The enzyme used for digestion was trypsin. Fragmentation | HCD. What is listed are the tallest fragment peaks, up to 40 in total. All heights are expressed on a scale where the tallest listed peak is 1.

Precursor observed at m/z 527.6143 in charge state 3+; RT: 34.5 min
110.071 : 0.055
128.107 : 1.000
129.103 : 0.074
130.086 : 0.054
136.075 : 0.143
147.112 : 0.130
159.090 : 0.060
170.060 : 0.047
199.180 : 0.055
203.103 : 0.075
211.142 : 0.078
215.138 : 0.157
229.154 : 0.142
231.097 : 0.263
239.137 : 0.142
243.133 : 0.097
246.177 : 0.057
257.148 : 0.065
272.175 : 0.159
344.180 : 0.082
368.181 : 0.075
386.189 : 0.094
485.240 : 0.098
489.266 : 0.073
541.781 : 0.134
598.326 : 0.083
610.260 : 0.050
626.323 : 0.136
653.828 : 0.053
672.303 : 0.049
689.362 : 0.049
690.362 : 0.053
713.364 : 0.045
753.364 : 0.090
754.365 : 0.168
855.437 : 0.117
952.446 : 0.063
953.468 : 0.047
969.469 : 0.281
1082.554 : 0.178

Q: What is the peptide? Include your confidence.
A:
- (+42.01)-LTEIINTQHENVK - 99%

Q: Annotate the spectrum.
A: 128.11: a1 | 969.47: y8 | 231.10: int TE | 1082.55: y9 | 215.14: int EI-CO | 229.15: a2 | 239.14: b2-H2O | 626.32: y5 | 541.78: y9²⁺ | 147.11: y1 | 855.44: y7 | 485.24: y8²⁺ | 243.13: int EI | 386.19: b3 | 598.33: y10²⁺ | 344.18: int TEI | 203.10: int TE-CO | 368.18: b3-H2O | 129.10: y1-H2O | 489.27: y4 | 257.15: b2 | 952.45: y8-NH3 | 246.18: y2 | 110.07: imm H | 130.09: y1-NH3 | 713.36: y12²⁺

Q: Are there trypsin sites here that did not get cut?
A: None.